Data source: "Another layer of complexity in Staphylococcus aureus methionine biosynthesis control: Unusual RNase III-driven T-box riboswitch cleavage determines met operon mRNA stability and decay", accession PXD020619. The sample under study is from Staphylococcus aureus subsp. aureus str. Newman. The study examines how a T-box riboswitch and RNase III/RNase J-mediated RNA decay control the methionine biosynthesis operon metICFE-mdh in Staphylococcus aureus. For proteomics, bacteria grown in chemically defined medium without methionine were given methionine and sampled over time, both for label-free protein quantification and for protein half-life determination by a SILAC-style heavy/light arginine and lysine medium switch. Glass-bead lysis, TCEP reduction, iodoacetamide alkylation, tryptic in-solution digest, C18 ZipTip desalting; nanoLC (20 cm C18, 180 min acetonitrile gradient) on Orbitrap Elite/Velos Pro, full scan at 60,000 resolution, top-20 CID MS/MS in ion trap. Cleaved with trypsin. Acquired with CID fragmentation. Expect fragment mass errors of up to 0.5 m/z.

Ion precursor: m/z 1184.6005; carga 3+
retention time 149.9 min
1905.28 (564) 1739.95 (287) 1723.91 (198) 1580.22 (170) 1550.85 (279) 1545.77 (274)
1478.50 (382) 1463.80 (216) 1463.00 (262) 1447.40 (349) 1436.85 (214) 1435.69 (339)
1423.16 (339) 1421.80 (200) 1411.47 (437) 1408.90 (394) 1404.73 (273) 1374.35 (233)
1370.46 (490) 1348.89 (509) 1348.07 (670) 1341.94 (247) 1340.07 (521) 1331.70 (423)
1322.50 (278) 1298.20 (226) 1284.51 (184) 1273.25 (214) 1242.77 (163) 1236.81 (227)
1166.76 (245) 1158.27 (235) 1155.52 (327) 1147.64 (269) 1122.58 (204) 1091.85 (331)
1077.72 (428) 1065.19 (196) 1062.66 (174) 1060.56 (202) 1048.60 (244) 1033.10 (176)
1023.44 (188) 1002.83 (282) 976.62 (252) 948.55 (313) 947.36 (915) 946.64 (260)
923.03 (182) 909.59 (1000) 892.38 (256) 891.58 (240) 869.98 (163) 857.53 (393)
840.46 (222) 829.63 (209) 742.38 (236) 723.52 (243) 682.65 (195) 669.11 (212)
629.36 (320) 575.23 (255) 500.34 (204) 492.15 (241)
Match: EALQNSTLPMFGTC[+57.0215]AGLIVLAQDIVGEEGYLNK [highly likely]
Molecular formula: C156H251N39O51S2
Theoretical neutral mass: 3550.7688 Da
Mass error: +3.1 ppm
Explained intensity: 24%
Bonds covered: 8 of 32
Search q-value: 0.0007
Protein: Pyridoxal 5'-phosphate synthase subunit PdxT (pdxT, A6QEH2)
Taxon: Staphylococcus aureus
Measured neutral mass: 3550.780 Da
Annotation:
y6	723.52
b8	857.53
y8-H2O	891.58
y8	909.59
b19^2	1002.83
y11	1236.81
b25^2	1322.50
b26-H2O^2	1341.94
y25^2	1348.07
y26^2	1404.73
y13	1435.69
y13 13C	1436.85
b14	1550.85